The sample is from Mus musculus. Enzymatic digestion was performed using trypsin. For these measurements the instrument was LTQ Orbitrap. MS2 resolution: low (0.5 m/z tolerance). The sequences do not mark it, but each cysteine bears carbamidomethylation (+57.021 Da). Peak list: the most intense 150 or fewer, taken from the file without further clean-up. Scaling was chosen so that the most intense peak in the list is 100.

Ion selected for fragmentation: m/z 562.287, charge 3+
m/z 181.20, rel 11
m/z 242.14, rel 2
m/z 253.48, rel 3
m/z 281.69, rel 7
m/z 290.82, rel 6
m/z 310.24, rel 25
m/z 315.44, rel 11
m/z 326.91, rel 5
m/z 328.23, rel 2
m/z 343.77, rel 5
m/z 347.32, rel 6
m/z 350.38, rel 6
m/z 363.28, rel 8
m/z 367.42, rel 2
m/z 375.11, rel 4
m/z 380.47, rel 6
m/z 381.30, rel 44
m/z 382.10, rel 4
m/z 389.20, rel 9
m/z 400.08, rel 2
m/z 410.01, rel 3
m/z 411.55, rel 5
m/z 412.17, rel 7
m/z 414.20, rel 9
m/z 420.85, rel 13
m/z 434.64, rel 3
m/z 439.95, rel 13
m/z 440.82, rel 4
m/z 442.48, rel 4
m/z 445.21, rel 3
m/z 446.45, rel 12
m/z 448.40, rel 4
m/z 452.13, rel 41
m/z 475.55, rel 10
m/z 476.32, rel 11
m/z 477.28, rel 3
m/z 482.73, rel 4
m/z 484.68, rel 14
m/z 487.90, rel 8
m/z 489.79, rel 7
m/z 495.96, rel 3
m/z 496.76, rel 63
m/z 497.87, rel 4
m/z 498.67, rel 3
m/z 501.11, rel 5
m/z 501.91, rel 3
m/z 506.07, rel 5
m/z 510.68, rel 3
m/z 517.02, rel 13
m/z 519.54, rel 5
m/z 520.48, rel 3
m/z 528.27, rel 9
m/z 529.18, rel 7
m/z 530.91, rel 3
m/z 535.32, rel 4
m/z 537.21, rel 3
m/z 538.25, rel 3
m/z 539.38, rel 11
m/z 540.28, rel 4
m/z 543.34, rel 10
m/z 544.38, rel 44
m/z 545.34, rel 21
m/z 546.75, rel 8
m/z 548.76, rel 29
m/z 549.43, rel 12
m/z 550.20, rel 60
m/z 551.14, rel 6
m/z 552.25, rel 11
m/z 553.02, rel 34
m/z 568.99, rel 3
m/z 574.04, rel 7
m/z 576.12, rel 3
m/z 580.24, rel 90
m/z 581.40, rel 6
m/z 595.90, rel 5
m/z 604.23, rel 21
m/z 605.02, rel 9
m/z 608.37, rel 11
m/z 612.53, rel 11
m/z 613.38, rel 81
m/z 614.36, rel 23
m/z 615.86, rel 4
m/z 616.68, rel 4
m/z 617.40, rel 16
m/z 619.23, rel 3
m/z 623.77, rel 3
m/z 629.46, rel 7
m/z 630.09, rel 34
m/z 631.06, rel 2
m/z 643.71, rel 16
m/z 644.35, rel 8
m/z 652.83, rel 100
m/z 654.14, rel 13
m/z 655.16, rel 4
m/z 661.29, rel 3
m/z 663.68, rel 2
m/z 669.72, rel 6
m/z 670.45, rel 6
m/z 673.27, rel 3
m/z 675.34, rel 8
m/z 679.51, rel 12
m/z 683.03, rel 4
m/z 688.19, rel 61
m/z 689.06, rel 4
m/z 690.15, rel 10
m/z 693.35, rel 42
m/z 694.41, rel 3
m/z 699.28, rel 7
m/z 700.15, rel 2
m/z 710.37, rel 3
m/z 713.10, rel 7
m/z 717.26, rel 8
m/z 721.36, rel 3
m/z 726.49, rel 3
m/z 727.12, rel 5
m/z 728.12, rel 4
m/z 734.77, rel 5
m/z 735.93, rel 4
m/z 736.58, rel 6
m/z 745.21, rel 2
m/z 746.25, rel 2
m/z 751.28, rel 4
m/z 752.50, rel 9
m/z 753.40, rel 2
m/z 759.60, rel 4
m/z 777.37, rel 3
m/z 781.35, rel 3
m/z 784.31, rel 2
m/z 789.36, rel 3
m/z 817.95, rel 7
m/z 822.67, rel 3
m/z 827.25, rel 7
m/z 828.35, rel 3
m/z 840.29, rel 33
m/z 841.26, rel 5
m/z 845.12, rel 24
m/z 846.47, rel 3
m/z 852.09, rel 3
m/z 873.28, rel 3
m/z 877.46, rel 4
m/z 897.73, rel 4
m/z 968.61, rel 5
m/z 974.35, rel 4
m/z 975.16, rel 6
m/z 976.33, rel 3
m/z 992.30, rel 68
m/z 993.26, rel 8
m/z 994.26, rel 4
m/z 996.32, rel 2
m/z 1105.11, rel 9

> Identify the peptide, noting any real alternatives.
QMEQISQFLQAAER(+6.02)
Probability: 0.99

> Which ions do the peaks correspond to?
b(11)++ 652.83, y(5) 580.24, b(8) 992.30, b(8)++ 496.76, b(12)++ 688.19, y(3) 381.30, b(9)-H2O++ 544.38, y(6) 693.35, y(4) 452.13, b(5) 630.09, b(9)++ 553.02, y(7) 840.29, y(2) 310.24, b(7) 845.12, b(10)++ 617.40, b(11)-H2O++ 643.71, y(8)++ 484.68, b(4) 517.02, y(7)++ 420.85, y(1) 181.20, b(10)-H2O++ 608.37, y(9)++ 528.27, b(3) 389.20, b(7)-H2O++ 414.20, b(8) isotope 993.26, b(6) 717.26, y(6)-H2O 675.34, y(5) isotope 581.40, y(7) isotope 841.26, y(6) isotope 694.41, b(5) isotope 631.06

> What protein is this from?
Transgelin-2 (Tagln2, Q9WVA4), residues 89 to 102.

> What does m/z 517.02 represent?
What appears at m/z 517.02 is b(4), namely the first 4 residues (QMEQ), charge 1+.